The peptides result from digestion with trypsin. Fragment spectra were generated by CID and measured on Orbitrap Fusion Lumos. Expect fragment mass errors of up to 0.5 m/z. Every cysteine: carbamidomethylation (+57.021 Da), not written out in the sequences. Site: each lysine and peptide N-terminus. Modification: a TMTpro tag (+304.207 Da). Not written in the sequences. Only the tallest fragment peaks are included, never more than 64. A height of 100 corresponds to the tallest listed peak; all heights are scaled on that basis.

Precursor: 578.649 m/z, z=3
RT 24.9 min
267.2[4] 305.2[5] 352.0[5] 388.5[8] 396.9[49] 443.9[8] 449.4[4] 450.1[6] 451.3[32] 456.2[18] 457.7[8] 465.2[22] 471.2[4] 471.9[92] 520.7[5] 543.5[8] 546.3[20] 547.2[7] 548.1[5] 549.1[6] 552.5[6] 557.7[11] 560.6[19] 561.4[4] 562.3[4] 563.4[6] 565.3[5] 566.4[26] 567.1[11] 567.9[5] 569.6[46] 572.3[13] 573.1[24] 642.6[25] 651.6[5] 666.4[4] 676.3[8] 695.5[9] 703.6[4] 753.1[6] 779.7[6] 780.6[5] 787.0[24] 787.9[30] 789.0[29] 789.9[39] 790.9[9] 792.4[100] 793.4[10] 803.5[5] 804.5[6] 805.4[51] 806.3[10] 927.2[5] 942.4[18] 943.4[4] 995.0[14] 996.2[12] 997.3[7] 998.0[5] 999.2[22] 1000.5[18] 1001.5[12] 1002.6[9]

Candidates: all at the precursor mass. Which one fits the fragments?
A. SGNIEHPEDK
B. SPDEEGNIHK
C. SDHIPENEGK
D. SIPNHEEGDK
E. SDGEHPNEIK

Option A, SGNIEHPEDK.

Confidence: 99%
Marked peaks: 396.9 = y4(2+) | 451.3 = y1 | 456.2 = y5-18(2+) | 465.2 = y5(2+) | 471.9 = b6(2+) | 546.3 = b3-17 | 547.2 = b3-17 isotope | 563.4 = b3 | 566.4 = y2 | 642.6 = b9(2+) | 676.3 = b4 | 792.4 = y4 | 793.4 = y4 isotope | 805.4 = b5 | 806.3 = b5 isotope | 942.4 = b6 | 943.4 = b6 isotope